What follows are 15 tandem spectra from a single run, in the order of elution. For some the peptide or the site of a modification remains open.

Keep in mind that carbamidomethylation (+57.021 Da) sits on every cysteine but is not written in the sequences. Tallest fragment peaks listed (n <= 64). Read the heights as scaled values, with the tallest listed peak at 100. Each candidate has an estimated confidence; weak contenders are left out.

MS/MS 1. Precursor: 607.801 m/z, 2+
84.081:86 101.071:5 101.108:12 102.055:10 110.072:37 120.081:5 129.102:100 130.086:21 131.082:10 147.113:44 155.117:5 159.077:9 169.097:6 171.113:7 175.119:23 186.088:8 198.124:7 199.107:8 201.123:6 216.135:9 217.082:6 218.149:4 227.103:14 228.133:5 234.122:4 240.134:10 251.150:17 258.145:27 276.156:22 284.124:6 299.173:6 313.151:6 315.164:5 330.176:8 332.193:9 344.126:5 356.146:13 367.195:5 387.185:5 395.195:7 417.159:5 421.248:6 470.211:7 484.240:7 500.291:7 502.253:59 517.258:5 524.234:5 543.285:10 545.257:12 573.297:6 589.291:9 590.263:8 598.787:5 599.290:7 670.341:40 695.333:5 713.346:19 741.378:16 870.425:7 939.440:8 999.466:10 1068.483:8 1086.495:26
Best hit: KSEEAPAPEEK
Estimated probability: 99%
Matched intensity: 71%
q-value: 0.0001
Peak assignments: 147.11 y1 +K | 276.16 y2 +E | 502.25 y4 +PE | 670.34 y6 +PA | 741.38 y7 +A | 870.43 y8 +E | 999.47 y9 +E | 1086.50 y10 +S | 216.14 b2 +KS | 545.26 b5 +EEA | 713.35 b7 +PA | 939.44 b9 +PE | 1068.48 b10 +E | 129.10 y1-18 | 130.09 y1-17 | 258.15 y2-18 | 387.19 y3-18 | 484.24 y4-18 | 198.12 b2-18 | 199.11 b2-17 | 695.33 b7-18 | 101.11 a1 | 599.29 p-17^2 | 169.10 internal AP | 217.08 internal SE | 227.10 internal PE | 240.13 internal APA | 356.15 internal PEE | 395.20 internal PAPE | 417.16 internal SEEA | 524.23 internal PAPEE | 84.08 imm. K-17 | 102.06 imm. E

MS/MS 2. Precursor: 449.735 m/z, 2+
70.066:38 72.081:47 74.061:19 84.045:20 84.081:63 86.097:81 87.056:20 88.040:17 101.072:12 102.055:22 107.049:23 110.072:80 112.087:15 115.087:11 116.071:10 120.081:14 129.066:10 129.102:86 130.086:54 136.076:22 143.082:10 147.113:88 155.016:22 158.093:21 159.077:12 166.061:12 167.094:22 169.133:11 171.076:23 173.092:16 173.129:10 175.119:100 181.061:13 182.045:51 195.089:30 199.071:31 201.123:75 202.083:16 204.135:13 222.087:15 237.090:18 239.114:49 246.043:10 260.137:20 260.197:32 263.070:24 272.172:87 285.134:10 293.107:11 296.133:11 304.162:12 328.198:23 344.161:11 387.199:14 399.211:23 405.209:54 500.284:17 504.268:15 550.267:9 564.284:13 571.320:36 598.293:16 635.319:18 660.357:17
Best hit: SVAHEDIK
Estimated probability: 60%
Runners-up: THIDPSTK (prob. 15%); anything else (prob. 25%)
Peak assignments (first sequence): 147.11 y1 +K | 260.20 y2 +I | 504.27 y4 +ED | 129.10 y1-18 | 130.09 y1-17 | 72.08 imm. V | 84.05 imm. E-18 | 84.08 imm. K-17 | 86.10 imm. L/I | 88.04 imm. D | 102.06 imm. E | 110.07 imm. H

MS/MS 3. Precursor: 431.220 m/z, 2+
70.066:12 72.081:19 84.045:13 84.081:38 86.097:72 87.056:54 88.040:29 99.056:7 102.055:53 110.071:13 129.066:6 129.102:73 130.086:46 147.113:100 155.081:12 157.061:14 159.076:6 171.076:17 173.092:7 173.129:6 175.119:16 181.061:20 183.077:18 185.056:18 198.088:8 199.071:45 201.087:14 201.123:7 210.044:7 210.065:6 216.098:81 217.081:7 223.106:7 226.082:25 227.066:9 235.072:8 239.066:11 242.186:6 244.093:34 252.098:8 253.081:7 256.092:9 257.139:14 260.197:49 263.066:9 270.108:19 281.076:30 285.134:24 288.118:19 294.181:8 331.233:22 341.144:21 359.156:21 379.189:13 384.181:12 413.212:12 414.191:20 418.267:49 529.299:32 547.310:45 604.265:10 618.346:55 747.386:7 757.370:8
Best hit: NEAESALK
Estimated probability: 99%
Matched intensity: 70%
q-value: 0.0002
Peak assignments: 147.11 y1 +K | 260.20 y2 +L | 331.23 y3 +A | 418.27 y4 +S | 547.31 y5 +E | 618.35 y6 +A | 747.39 y7 +E | 244.09 b2 +NE | 129.10 y1-18 | 130.09 y1-17 | 242.19 y2-18 | 201.12 y4-17^2 | 529.30 y5-18 | 226.08 b2-18 | 227.07 b2-17 | 87.06 a1 | 216.10 a2 | 159.08 internal SA | 173.09 internal EA-28 | 183.08 internal EA-18 | 199.07 internal ES-18 | 201.09 internal EA | 217.08 internal ES | 270.11 internal AES-18 | 288.12 internal AES | 359.16 internal AESA | 84.05 imm. E-18 | 84.08 imm. K-17 | 86.10 imm. L/I | 102.06 imm. E

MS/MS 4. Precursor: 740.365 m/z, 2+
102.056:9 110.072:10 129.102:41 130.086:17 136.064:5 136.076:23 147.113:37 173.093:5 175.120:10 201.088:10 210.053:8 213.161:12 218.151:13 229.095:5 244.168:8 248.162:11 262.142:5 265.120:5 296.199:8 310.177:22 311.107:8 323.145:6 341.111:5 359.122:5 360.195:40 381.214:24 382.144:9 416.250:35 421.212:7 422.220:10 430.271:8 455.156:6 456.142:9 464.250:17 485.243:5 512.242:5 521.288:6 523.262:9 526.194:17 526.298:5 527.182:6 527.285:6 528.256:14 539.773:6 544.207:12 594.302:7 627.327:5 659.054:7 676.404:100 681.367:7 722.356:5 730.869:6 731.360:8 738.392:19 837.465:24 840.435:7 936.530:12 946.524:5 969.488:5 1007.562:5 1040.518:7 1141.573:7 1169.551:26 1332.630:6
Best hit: EDNNAVVGHQPATK
Estimated probability: 99%
Matched intensity: 38%
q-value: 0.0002
Peak assignments: 147.11 y1 +K | 248.16 y2 +T | 416.25 y4 +PA | 681.37 y6 +HQ | 738.39 y7 +G | 837.47 y8 +V | 936.53 y9 +V | 1007.56 y10 +A | 359.12 b3 +EDN | 544.21 b5 +NA | 129.10 y1-18 | 130.09 y1-17 | 526.30 y5-18 | 527.29 y5-17 | 341.11 b3-18 | 455.16 b4-18 | 456.14 b4-17 | 526.19 b5-18 | 527.18 b5-17 | 102.06 a1 | 731.36 p-18^2 | 323.15 internal GHQ | 110.07 imm. H

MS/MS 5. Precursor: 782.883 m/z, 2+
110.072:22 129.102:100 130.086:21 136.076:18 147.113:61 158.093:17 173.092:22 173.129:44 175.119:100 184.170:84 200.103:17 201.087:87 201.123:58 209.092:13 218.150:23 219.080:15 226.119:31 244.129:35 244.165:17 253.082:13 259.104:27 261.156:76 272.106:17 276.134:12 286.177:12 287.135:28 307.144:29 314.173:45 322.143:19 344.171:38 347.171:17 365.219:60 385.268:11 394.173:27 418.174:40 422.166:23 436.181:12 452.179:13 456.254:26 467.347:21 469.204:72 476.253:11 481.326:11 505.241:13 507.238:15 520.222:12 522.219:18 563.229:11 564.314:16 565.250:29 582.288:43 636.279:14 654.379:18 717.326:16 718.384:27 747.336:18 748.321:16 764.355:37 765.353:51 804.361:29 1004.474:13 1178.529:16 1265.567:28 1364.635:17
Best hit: TVVSSSSLSSSSSGHR
Estimated probability: 90%
Matched intensity: 21%
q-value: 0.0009
Peak assignments: 175.12 y1 +R | 717.33 y7 | 804.36 y8 +S | 1004.47 y10 +SL | 1178.53 y12 +SS | 1265.57 y13 +S | 1364.64 y14 +V | 201.12 b2 +TV | 158.09 y1-17 | 394.17 y8-17^2 | 173.13 a2 | 286.18 internal VVS | 110.07 imm. H

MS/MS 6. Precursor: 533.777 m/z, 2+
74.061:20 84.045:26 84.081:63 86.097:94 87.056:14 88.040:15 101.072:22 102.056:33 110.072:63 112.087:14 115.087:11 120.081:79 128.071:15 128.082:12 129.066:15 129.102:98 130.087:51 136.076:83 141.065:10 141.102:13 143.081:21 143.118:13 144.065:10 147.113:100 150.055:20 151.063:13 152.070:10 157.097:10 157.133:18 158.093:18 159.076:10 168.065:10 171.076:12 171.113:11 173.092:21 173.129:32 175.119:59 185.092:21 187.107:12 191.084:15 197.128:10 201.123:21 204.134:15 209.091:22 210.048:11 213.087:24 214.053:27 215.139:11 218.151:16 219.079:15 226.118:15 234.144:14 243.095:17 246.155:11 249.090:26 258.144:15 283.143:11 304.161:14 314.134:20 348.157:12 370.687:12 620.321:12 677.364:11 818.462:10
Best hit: TM[Oxidation]VVTVDASK
Estimated probability: 99%
Matched intensity: 28%
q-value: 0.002
Peak assignments: 147.11 y1 +K | 234.14 y2 +S | 620.32 y6 | 818.46 y8 +VV | 249.09 b2 +TM[Oxidation] | 348.16 b3 +V | 129.10 y1-18 | 130.09 y1-17 | 185.09 b2-64 | 74.06 a1 | 84.08 imm. K-17 | 88.04 imm. D

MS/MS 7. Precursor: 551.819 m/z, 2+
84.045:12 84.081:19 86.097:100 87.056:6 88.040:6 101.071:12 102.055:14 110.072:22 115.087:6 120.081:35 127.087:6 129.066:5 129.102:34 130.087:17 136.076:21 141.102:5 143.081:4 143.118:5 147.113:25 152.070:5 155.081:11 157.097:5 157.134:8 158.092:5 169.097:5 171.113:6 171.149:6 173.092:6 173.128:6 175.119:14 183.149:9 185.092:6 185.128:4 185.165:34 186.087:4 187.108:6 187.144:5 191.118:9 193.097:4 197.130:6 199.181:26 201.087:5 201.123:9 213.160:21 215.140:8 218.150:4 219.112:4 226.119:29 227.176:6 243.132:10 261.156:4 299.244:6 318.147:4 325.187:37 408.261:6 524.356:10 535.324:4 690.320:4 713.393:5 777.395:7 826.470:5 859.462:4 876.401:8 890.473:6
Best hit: VLLGM[Oxidation]IQANK
Estimated probability: 90%
Matched intensity: 41%
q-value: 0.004
Peak assignments: 147.11 y1 +K | 261.16 y2 +N | 777.40 y7 | 890.47 y8 +L | 213.16 b2 +VL | 129.10 y1-18 | 130.09 y1-17 | 713.39 y7-64 | 185.17 a2 | 318.15 internal LGM[Oxidation] | 84.05 imm. Q-17 | 84.08 imm. K-17 | 86.10 imm. L/I | 87.06 imm. N | 101.07 imm. Q

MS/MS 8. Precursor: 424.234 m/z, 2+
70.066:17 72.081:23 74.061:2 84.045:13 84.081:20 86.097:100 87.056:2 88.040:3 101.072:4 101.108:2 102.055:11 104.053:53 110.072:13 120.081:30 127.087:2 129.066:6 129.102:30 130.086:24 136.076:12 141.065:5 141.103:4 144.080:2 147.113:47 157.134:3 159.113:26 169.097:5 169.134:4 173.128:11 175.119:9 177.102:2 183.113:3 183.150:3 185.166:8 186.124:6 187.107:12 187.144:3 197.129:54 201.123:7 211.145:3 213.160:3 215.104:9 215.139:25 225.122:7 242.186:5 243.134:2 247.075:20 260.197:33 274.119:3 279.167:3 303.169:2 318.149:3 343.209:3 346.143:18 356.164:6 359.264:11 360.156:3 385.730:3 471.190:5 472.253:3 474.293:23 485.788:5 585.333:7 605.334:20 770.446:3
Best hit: ELMDVLK
Estimated probability: 95%
Matched intensity: 66%
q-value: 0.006
Peak assignments: 147.11 y1 +K | 260.20 y2 +L | 359.26 y3 +V | 474.29 y4 +D | 605.33 y5 +M | 303.17 y5^2 | 243.13 b2 +EL | 129.10 y1-18 | 130.09 y1-17 | 242.19 y2-18 | 225.12 b2-18 | 356.16 b3-18 | 471.19 b4-18 | 102.06 a1 | 215.14 a2 | 185.17 internal VL-28 | 187.11 internal DV-28 | 213.16 internal VL | 215.10 internal DV | 247.08 internal MD | 346.14 internal MDV | 360.16 internal LMD | 72.08 imm. V | 84.05 imm. E-18 | 84.08 imm. K-17 | 86.10 imm. L/I | 88.04 imm. D | 101.11 imm. K | 104.05 imm. M

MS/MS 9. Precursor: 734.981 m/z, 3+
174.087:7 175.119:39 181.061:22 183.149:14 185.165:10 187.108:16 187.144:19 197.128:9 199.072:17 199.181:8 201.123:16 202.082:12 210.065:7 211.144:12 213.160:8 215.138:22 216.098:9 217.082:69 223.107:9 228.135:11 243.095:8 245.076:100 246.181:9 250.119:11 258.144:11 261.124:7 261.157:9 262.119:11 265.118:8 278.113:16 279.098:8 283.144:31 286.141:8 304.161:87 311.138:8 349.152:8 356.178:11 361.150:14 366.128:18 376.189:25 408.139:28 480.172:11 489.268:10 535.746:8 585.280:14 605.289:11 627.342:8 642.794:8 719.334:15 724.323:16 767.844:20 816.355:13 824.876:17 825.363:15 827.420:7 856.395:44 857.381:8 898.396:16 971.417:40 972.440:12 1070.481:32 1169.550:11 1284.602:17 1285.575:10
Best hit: DEYFNSYDVVDHNSVDER
Estimated probability: 99%
Matched intensity: 62%
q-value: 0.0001
Peak assignments: 175.12 y1 +R | 304.16 y2 +E | 605.29 y5 +SVD | 719.33 y6 +N | 856.40 y7 +H | 971.42 y8 +D | 1070.48 y9 +V | 535.75 y9^2 | 1169.55 y10 +V | 585.28 y10^2 | 642.79 y11^2 +D | 724.32 y12^2 +Y | 767.84 y13^2 +S | 898.40 y15^2 +FN | 245.08 b2 +DE | 408.14 b3 +Y | 816.36 y14-17^2 | 217.08 a2 | 174.09 internal NS-28 | 187.11 internal SV | 202.08 internal NS | 262.12 internal FN | 279.10 internal YD | 283.14 internal YF-28 | 311.14 internal YF | 349.15 internal FNS | 366.13 internal SYD | 480.17 internal NSYD

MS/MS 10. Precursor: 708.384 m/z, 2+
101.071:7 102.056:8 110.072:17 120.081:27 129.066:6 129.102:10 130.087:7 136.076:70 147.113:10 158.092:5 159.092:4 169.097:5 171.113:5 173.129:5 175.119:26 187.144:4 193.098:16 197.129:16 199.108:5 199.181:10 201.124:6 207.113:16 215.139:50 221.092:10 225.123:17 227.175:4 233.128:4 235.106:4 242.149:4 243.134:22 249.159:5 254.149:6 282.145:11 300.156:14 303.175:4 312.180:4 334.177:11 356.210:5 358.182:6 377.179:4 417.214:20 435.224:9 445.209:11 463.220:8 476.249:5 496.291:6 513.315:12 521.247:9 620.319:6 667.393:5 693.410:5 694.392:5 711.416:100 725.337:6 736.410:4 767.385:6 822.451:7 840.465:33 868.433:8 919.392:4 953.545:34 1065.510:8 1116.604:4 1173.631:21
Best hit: EIGYLEPTPIQR
Estimated probability: 99%
Matched intensity: 68%
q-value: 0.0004
Peak assignments: 175.12 y1 +R | 303.18 y2 +Q | 513.32 y4 +PI | 711.42 y6 +PT | 356.21 y6^2 | 840.47 y7 +E | 953.55 y8 +L | 1116.60 y9 +Y | 1173.63 y10 +G | 243.13 b2 +EI | 300.16 b3 +G | 463.22 b4 +Y | 158.09 y1-17 | 496.29 y4-17 | 693.41 y6-18 | 694.39 y6-17 | 822.45 y7-18 | 225.12 b2-18 | 282.15 b3-18 | 445.21 b4-18 | 102.06 a1 | 215.14 a2 | 435.22 a4 | 171.11 internal IG | 193.10 internal GY-28 | 199.11 internal PT | 221.09 internal GY | 242.15 internal IQ | 334.18 internal IGY | 101.07 imm. Q | 136.08 imm. Y

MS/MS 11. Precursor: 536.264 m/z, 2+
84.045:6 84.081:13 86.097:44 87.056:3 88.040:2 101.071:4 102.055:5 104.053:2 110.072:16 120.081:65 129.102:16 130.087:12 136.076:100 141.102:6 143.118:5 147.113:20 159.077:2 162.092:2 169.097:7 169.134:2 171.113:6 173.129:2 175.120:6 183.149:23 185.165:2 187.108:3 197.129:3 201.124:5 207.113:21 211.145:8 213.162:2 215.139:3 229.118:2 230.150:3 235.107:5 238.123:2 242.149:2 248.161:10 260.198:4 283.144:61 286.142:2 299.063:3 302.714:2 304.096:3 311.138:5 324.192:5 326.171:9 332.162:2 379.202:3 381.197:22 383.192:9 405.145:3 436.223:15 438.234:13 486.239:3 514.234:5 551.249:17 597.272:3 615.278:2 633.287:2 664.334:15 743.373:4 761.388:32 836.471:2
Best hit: YFPLDGMTK
Estimated probability: 99%
Matched intensity: 77%
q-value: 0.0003
Peak assignments: 147.11 y1 +K | 248.16 y2 +T | 379.20 y3 +M | 436.22 y4 +G | 551.25 y5 +D | 664.33 y6 +L | 761.39 y7 +P | 381.20 y7^2 | 311.14 b2 +YF | 129.10 y1-18 | 130.09 y1-17 | 230.15 y2-18 | 743.37 y7-18 | 283.14 a2 | 183.15 internal PL-28 | 201.12 internal LD-28 | 211.15 internal PL | 229.12 internal LD | 286.14 internal LDG | 304.10 internal DGM | 326.17 internal PLD | 383.19 internal PLDG | 405.15 internal DGMT | 514.23 internal PLDGM | 615.28 internal PLDGMT | 84.08 imm. K-17 | 86.10 imm. L/I | 88.04 imm. D | 104.05 imm. M | 120.08 imm. F | 136.08 imm. Y

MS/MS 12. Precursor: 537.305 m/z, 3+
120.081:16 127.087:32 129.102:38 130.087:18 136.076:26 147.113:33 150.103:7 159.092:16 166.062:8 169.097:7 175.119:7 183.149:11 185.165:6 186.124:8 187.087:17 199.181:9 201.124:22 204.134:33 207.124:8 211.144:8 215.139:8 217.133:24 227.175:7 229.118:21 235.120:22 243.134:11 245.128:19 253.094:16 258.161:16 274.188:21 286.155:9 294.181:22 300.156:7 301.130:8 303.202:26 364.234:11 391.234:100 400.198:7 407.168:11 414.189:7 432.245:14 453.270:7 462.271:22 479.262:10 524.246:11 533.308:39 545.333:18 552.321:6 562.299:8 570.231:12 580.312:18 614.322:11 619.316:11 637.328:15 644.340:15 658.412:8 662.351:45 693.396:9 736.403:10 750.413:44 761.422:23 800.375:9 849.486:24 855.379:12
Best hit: LLHDTIGVVEAAPFK
Estimated probability: 99%
Matched intensity: 57%
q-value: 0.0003
Peak assignments: 147.11 y1 +K | 294.18 y2 +F | 391.23 y3 +P | 462.27 y4 +A | 533.31 y5 +A | 662.35 y6 +E | 761.42 y7 +V | 227.18 b2 +LL | 364.23 b3 +H | 479.26 b4 +D | 580.31 b5 +T | 693.40 b6 +I | 750.41 b7 +G | 849.49 b8 +V | 129.10 y1-18 | 130.09 y1-17 | 644.34 y6-18 | 562.30 b5-18 | 199.18 a2 | 169.10 internal AP | 201.12 internal VE-28 | 215.14 internal TI | 217.13 internal PF-28 | 229.12 internal VE | 245.13 internal PF | 253.09 internal HD | 300.16 internal VEA | 120.08 imm. F
Apparently also in the isolation window: VWPHGDYPLIEVGK (3+), giving 204.13 y2 | 286.16 b2 | 303.20 y3 | 432.25 y4 | 545.33 y5 | 658.41 y6 | 855.38 b7

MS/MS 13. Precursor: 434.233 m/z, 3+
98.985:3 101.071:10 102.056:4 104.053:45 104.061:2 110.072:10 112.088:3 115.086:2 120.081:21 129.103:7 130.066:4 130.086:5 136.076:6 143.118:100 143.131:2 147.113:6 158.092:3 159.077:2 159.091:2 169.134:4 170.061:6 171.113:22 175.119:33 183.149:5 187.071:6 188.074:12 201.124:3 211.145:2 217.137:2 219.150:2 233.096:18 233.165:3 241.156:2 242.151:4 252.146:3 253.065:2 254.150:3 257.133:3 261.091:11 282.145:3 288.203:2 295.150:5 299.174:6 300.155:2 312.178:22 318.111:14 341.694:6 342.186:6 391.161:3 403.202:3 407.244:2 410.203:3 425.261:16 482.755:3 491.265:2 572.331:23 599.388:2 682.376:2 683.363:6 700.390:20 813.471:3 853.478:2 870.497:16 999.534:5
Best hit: GLMEGLQFIHR
Estimated probability: 99%
Matched intensity: 79%
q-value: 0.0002
Peak assignments: 175.12 y1 +R | 312.18 y2 +H | 425.26 y3 +I | 572.33 y4 +F | 700.39 y5 +Q | 813.47 y6 +L | 407.24 y6^2 | 870.50 y7 +G | 999.53 y8 +E | 171.11 b2 +GL | 158.09 y1-17 | 295.15 y2-17 | 683.36 y5-17 | 342.19 y5-17^2 | 853.48 y7-17 | 491.27 y8-18^2 | 143.12 a2 | 159.08 internal EG-28 | 187.07 internal EG | 233.10 internal ME-28 | 242.15 internal LQ | 261.09 internal ME | 282.15 internal EGL-18 | 299.17 internal GLQ | 300.16 internal EGL | 318.11 internal MEG | 101.07 imm. Q | 102.06 imm. E | 104.05 imm. M | 110.07 imm. H | 112.09 imm. R-17 | 120.08 imm. F

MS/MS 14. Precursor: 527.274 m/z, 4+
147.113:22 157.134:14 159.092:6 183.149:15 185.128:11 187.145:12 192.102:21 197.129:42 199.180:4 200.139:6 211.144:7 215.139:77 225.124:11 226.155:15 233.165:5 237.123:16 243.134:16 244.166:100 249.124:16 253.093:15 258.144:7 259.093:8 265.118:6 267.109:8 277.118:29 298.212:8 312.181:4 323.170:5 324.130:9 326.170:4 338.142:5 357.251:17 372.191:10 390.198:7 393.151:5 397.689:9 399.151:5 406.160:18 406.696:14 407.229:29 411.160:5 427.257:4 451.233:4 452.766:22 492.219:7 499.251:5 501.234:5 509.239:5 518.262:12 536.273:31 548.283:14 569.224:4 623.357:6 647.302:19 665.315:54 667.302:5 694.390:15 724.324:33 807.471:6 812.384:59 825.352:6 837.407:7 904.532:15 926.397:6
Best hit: YTIDHTWDGLPLAHEPIK
Estimated probability: 90%
Matched intensity: 14%
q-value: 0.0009
Peak assignments: 147.11 y1 +K | 357.25 y3 +PI | 623.36 y5 +HE | 312.18 y5^2 | 694.39 y6 +A | 807.47 y7 +L | 904.53 y8 +P | 452.77 y8^2 | 265.12 b2 +YT | 237.12 a2 | 159.09 imm. W

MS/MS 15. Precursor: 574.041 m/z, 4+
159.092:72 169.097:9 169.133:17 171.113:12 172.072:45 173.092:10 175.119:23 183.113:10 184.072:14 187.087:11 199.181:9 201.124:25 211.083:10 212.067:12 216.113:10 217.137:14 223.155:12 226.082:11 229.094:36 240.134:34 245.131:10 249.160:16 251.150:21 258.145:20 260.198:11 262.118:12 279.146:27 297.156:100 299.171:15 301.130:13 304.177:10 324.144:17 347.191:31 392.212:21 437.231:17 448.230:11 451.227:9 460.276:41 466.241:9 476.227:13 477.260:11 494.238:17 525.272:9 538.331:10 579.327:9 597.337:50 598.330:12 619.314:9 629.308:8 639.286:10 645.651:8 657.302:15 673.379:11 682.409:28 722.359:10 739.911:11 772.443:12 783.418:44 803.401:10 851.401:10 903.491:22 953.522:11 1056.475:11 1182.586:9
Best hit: GNGIENLHYLNDGLWHLAEK
Estimated probability: 90%
Matched intensity: 41%
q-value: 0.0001
Peak assignments: 347.19 y3 +AEK | 460.28 y4 +L | 597.34 y5 +H | 299.17 y5^2 | 783.42 y6 +W | 392.21 y6^2 | 953.52 y8 +GL | 477.26 y8^2 | 1182.59 y10 +ND | 172.07 b2 +GN | 229.09 b3 +G | 258.15 y2-18 | 579.33 y5-18 | 211.08 b3-18 | 212.07 b3-17 | 437.23 internal LWH | 451.23 internal HLAE | 494.24 internal ENLH | 159.09 imm. W

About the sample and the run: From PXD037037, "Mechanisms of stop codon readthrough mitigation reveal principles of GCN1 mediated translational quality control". The study's record names Caenorhabditis elegans and Homo sapiens. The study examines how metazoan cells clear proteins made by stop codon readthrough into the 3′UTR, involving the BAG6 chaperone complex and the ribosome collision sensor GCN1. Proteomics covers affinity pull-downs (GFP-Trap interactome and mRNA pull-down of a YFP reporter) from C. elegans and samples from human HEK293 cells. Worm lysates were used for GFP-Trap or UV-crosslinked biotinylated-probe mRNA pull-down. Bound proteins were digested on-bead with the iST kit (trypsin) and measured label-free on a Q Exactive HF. Peptides were produced with trypsin as the protease. Tandem mass spectra were obtained on Q Exactive HF by means of HCD fragmentation.